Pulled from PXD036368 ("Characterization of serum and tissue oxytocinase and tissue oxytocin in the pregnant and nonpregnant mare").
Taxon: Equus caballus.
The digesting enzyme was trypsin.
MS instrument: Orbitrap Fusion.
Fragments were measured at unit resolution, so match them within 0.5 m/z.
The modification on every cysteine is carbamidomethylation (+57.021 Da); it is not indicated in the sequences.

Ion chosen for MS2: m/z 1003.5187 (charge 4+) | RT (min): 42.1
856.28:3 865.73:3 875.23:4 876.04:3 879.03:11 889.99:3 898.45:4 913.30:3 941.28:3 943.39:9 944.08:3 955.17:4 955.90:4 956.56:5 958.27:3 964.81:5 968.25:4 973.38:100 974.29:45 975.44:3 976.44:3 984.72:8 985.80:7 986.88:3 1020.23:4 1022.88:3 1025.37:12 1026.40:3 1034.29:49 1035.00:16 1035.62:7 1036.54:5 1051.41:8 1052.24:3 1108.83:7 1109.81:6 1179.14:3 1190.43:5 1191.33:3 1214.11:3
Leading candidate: FVPREEGPYEVEVTYDGVPVPGSPFPLEAVPPTKPSK
Confidence: uncertain
Could also be: none close
Neutral mass: 4010.046 Da
Peak identities: y19(2+) = 973.38, y21(2+) = 1051.41, b17(2+) = 984.72, b18-H2O(2+) or b18-NH3(2+) = 1025.37, b18(2+) or y29(3+) = 1034.29